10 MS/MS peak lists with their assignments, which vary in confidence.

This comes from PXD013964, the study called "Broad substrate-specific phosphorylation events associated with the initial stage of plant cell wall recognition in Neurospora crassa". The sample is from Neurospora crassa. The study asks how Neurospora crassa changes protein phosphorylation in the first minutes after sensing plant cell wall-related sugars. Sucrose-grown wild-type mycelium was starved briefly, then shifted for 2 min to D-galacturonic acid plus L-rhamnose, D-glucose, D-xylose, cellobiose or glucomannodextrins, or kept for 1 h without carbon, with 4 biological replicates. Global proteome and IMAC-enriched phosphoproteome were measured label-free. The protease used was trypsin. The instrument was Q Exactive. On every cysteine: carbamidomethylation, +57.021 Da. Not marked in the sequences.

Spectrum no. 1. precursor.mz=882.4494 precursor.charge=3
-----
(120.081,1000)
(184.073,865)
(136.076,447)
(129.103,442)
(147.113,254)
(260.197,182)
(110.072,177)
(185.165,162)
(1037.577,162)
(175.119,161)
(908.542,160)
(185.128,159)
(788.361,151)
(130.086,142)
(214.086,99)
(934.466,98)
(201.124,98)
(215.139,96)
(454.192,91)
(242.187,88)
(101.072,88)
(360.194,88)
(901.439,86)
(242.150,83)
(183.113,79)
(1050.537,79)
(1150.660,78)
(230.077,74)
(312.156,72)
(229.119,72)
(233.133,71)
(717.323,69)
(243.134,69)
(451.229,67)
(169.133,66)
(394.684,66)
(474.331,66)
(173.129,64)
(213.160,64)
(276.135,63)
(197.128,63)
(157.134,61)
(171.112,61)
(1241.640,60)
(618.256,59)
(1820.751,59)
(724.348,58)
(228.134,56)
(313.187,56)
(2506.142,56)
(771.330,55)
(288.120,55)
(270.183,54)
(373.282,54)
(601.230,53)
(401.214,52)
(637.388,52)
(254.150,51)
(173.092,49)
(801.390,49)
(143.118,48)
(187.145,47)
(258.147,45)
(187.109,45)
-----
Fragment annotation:
y1 +K	147.11
y2 +L	260.20
y3 +L	373.28
y3^2	187.15
y4 +T	474.33
y5 +Y	637.39
y8 +SAI	908.54
y9 +E	1037.58
y10 +L	1150.66
b6	618.26
b7 +V	717.32
b8 +A	788.36
b9 +I	901.44
y1-H2O	129.10
y1-NH3	130.09
y2-H2O	242.19
b5-NH3	454.19
b6-NH3	601.23
b8-NH3	771.33
a1	101.07
internal-VA-CO	143.12
internal-AI-CO	157.13
internal-VA	171.11
internal-AI	185.13
internal-TL-H2O	197.13
internal-TL	215.14
internal-IN	228.13
internal-ND	230.08
internal-LE	243.13
internal-ESA	288.12
F immonium	120.08
Y immonium	136.08
Leading candidate: QEGVGM(+15.99)VAINDAFM(+15.99)LESAIYTLLK (99%)

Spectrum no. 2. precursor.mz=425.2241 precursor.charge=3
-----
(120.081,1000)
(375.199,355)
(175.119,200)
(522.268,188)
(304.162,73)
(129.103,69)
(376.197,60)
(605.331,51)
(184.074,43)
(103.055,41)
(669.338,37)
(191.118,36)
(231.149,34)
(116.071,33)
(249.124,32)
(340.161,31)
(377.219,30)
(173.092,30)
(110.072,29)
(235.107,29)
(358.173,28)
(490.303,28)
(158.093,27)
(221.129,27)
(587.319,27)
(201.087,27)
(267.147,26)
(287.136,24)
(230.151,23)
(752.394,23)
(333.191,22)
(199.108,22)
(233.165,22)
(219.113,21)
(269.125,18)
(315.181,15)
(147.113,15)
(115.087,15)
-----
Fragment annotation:
y1 +R	175.12
y2 +E	304.16
y3 +A	375.20
y4 +F	522.27
y5 +F	669.34
b2 +KT	230.15
b3 +F	377.22
b4 +L	490.30
b5 +D	605.33
b6 +F	752.39
y1-NH3	158.09
y2-NH3	287.14
y3-NH3	358.17
b5-H2O	587.32
internal-AE-CO	173.09
internal-FA-CO	191.12
internal-AE	201.09
internal-FA	219.11
internal-TF-CO	221.13
internal-TF	249.12
F immonium	120.08
Leading candidate: KTFLDFFAER (99%)

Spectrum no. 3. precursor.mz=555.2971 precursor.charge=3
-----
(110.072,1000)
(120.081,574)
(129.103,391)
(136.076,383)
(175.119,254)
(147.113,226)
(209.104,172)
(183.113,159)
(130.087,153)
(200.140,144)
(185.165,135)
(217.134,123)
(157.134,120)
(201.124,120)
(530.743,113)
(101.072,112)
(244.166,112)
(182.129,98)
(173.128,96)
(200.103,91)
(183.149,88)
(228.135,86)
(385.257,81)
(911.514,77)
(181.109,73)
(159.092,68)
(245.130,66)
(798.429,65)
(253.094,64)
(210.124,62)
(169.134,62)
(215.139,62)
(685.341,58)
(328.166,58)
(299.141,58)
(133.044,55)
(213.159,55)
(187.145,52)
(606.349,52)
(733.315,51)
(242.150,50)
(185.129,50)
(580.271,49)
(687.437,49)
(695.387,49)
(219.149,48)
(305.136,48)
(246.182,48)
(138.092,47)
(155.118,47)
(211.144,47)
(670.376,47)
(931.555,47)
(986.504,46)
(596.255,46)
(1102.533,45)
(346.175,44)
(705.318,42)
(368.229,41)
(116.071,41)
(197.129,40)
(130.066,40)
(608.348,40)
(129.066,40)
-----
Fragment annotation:
y1 +K	147.11
y2 +V	246.18
y4^2 +LQ	244.17
y6 +TV	687.44
y8 +PF	931.56
b2 +HA	209.10
b5 +NWS	596.26
b6 +H	733.32
y1-H2O	129.10
y1-NH3	130.09
b3-H2O	305.14
b9-H2O^2	530.74
b10-H2O^2	580.27
a2	181.11
a6	705.32
internal-TV-CO	173.13
internal-TV-H2O	183.11
internal-VL-CO	185.17
internal-QV-CO	200.14
internal-TV	201.12
internal-VL	213.16
internal-PF-CO	217.13
internal-QV	228.14
internal-LQ	242.15
internal-PF	245.13
internal-PFT-H2O	328.17
internal-PFT	346.18
Q immonium	101.07
H immonium	110.07
F immonium	120.08
W immonium	159.09
Leading candidate: HANWSHPFTVLQVK (99%)

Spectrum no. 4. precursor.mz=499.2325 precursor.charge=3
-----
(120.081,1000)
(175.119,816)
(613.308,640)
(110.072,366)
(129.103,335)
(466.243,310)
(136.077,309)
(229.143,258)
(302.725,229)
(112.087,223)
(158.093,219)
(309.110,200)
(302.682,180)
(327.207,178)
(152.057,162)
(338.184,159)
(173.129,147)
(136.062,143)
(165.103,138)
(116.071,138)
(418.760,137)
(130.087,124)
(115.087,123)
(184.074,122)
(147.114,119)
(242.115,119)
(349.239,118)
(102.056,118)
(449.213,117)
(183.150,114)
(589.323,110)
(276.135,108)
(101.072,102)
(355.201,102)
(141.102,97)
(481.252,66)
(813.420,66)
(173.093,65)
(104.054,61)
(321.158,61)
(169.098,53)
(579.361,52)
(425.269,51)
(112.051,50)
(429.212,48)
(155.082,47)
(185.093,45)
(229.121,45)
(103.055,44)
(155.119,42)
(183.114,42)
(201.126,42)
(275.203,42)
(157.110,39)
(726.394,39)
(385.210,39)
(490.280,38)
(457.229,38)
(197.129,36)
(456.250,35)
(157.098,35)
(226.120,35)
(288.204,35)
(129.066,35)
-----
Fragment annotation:
y1 +R	175.12
y2 +Y	338.18
y3 +Q	466.24
y4 +F	613.31
y5 +I	726.39
y6 +S	813.42
b2 +TA	173.09
y1-H2O	157.11
y1-NH3	158.09
y2-NH3	321.16
y3-NH3	449.21
b2-H2O	155.08
b3-H3PO4	242.12
b4-H3PO4	355.20
b5-H3PO4	456.25
internal-FQ	276.14
Q immonium	101.07
E immonium	102.06
R-NH3 immonium	112.09
F immonium	120.08
Y immonium	136.08
Leading candidate: TAS(+79.97)LTESIFQYR (65%); alternatively TASLT(+79.97)ESIFQYR (25%)
The doubt is over which residue is modified.

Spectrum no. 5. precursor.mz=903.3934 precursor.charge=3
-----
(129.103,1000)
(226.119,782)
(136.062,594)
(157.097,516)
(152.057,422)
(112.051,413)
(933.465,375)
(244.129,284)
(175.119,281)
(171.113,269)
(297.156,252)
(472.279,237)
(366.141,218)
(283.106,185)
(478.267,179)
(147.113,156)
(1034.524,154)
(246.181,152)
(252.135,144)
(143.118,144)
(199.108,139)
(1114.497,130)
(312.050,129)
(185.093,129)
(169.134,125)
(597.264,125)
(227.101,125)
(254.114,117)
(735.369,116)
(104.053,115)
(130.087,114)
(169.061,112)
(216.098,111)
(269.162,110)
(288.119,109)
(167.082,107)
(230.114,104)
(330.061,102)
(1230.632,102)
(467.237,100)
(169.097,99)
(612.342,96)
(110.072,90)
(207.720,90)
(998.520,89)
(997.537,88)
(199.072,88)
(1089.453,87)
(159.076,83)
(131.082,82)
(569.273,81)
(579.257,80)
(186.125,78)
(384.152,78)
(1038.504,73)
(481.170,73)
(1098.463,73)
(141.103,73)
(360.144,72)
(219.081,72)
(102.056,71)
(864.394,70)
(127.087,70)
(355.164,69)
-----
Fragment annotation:
y1 +R	175.12
y7	735.37
y9 +PT	933.47
y9^2	467.24
y10 +T	1034.52
y12 +PV	1230.63
b2-H2O	169.06
b3-H2O	283.11
b4-H2O	384.15
a1	102.06
a2	159.08
H immonium	110.07
Leading candidate: EGNTDPSSTSHPTS(+79.97)PVTPTSASSLDR (30%); alternatively EGNTDPS(+79.97)STSHPTSPVTPTSASSLDR (5%); alternatively EGNTDPSSTS(+79.97)HPTSPVTPTSASSLDR (5%); alternatively EGNTDPSS(+79.97)TSHPTSPVTPTSASSLDR (5%)
The doubt is over which residue is modified.

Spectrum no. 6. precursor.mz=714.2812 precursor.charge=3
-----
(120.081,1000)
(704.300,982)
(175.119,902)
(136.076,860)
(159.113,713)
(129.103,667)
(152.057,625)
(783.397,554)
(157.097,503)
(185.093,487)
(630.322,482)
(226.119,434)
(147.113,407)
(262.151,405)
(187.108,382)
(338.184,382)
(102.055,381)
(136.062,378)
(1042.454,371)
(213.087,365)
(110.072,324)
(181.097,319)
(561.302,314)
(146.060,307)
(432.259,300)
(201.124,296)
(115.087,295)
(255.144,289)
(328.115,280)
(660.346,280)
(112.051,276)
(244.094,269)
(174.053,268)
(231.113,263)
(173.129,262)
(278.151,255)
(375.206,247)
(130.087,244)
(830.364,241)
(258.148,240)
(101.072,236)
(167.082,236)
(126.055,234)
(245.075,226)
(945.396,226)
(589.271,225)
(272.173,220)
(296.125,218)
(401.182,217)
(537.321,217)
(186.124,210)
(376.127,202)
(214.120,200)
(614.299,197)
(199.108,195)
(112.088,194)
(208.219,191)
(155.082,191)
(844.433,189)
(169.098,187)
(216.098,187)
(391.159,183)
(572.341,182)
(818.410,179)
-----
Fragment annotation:
y1 +R	175.12
y2 +Y	338.18
y4 +FE	614.30
y6 +DT	830.36
y7 +D	945.40
y8 +P	1042.45
b2 +NE	244.09
b3 +F	391.16
a2	216.10
internal-DPD	328.12
E immonium	102.06
R-NH3 immonium	112.09
F immonium	120.08
Y immonium	136.08
Leading candidate: NEFTS(+79.97)PEVDPDDTFEYR (85%); alternatively NEFT(+79.97)SPEVDPDDTFEYR (15%)
The doubt is over which residue is modified.

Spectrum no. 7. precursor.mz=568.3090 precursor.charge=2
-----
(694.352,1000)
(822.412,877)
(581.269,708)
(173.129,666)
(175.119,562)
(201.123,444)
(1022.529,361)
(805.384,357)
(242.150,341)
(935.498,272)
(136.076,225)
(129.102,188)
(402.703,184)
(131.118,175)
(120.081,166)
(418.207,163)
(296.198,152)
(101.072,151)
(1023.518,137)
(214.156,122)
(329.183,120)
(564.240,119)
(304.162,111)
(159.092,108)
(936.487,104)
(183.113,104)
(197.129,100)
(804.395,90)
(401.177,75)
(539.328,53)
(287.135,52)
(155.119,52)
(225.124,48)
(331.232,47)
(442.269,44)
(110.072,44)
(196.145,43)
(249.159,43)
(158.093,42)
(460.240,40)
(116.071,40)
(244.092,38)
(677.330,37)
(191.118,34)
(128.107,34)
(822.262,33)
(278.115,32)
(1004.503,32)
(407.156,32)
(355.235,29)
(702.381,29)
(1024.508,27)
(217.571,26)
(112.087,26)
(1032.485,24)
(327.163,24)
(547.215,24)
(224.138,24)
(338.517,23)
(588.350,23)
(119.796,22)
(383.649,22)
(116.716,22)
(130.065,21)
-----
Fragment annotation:
y1 +R	175.12
y2 +E	304.16
y3 +N	418.21
y4 +Y	581.27
y5 +I	694.35
y6 +Q	822.41
y7 +I	935.50
y8 +S	1022.53
b2 +LS	201.12
b4 +IQ	442.27
y1-NH3	158.09
y2-NH3	287.14
y3-NH3	401.18
y4-NH3	564.24
y5-NH3	677.33
y6-H2O	804.40
y6-NH3	805.38
y6-H2O^2	402.70
b2-H2O	183.11
b3-H2O	296.20
a2	173.13
internal-IQ-CO	214.16
internal-IQ	242.15
internal-NE	244.09
internal-YN	278.12
internal-SIQ	329.18
internal-IQI	355.24
internal-YNE	407.16
Q immonium	101.07
R-NH3 immonium	112.09
Y immonium	136.08
Leading candidate: LSIQIYNER (99%)

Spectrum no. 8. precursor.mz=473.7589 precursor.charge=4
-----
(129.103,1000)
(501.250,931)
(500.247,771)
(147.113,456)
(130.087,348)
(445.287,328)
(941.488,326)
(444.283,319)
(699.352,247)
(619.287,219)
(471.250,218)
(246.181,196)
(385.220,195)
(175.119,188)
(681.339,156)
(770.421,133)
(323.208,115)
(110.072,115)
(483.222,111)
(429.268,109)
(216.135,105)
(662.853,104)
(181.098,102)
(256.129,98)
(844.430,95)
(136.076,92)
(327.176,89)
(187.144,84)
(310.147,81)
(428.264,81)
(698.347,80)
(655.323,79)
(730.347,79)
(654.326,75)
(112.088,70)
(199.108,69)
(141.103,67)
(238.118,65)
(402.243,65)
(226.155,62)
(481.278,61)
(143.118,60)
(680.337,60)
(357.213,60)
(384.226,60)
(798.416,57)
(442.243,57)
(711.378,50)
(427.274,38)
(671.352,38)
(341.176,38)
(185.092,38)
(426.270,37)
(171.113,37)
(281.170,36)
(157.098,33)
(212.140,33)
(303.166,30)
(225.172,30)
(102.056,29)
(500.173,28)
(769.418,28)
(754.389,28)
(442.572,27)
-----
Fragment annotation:
y1 +R	175.12
y5	619.29
y5^2	310.15
y7 +PK	844.43
y8 +P	941.49
y12^2	662.85
y12^3	442.24
y13^2 +P	711.38
b2 +SK	216.14
b3 +S	303.17
b5 +PA	471.25
y6-NH3	730.35
b2-NH3	199.11
E immonium	102.06
R-NH3 immonium	112.09
Leading candidate: SKSPAPPGTKPPKPESMR (90%)

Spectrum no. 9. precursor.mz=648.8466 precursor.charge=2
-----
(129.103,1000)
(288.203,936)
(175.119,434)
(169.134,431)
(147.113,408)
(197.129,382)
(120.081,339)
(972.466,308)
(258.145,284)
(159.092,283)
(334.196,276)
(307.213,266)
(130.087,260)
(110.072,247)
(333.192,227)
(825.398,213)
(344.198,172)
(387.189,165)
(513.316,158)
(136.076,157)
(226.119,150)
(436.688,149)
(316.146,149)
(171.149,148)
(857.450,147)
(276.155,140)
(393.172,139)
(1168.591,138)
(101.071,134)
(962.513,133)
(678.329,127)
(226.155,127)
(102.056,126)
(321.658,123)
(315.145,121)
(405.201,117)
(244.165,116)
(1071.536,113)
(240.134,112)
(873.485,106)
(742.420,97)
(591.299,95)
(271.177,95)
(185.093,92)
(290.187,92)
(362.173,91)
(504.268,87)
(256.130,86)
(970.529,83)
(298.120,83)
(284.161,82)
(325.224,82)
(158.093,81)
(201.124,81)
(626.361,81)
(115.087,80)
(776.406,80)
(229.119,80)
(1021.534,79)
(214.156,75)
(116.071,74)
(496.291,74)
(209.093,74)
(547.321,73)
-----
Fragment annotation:
y1 +K	147.11
y2 +E	276.16
y3 +E	405.20
y4 +V	504.27
y5 +S	591.30
y6 +S	678.33
y7 +F	825.40
y8 +F	972.47
y9 +V	1071.54
y10 +P	1168.59
b2 +KP	226.16
b3 +V	325.22
b9	1021.53
y1-H2O	129.10
y1-NH3	130.09
y2-H2O	258.15
y3-H2O	387.19
b3-H2O	307.21
b7-NH3	776.41
internal-PVF	344.20
E immonium	102.06
F immonium	120.08
Leading candidate: KPVFFSSVEEK (99%)

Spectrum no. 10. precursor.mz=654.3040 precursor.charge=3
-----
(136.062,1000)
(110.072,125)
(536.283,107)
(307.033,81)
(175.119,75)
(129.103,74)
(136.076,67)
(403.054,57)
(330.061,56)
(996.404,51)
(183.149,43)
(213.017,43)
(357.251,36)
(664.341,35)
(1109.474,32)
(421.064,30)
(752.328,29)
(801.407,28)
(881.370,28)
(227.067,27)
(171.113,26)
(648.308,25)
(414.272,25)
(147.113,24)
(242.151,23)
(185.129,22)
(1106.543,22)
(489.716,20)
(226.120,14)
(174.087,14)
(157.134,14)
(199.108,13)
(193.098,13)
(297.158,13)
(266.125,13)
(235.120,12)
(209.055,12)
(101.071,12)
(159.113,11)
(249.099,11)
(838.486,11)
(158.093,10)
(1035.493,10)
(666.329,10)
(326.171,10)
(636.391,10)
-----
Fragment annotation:
y1 +R	175.12
y4 +PYT	536.28
y5 +Q	664.34
y6 +H	801.41
y8 +AY	1035.49
y9 +A	1106.54
y11^2 +PQ	666.33
y1-NH3	158.09
a2	174.09
precursor-H2O^3	648.31
internal-PQA	297.16
Q immonium	101.07
H immonium	110.07
Y immonium	136.08
Leading candidate: NSYQHPQAAYHQPYTR (90%)